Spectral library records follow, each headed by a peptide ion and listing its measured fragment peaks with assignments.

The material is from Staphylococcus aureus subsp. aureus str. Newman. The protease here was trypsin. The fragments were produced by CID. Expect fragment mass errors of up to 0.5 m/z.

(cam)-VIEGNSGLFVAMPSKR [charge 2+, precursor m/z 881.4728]
399.2 18 b_3
487.3 100 y_4
570.3 15 b_5
618.4 63 y_5
619.4 11 y_5 13C
639.5 11
657.4 19 b_6
682.5 39 y_13++
688.8 9
689.4 99 y_6
690.4 14 y_6 13C
696.5 20 b_7-H2O
697.4 15
714.5 12 b_7
746.9 29 y_14++
747.6 11
754.0 19
762.8 23
763.5 40
764.5 14
786.1 11
788.5 53 y_7
789.5 16 y_7 13C
799.6 14
803.7 30 y_15++
810.5 11 b_8-NH3
811.8 19
812.6 29
827.6 31 b_8
859.1 24
861.8 31
862.6 13
863.5 21
864.1 15
872.2 100 parent-H2O++
873.0 20
918.6 10
919.6 17
935.6 67 y_8
936.6 18 y_8 13C
957.6 14 b_9-NH3
974.6 28 b_9
981.6 15
982.4 9
1017.5 20
1048.6 19 y_9
1073.7 27 b_10
1105.7 41 y_10
1106.7 13 y_10 13C
1116.7 21 a_11
1117.7 12
1139.5 11
1144.7 24 b_11
1145.6 15 b_11 13C
1192.8 32 y_11
1193.8 16 y_11 13C
1249.7 38
1250.7 26
1306.7 14 y_12
1363.8 61 y_13
1364.8 30 y_13 13C
1475.9 12
1492.8 71 y_14
1493.8 32 y_14 13C
Probability: 0.85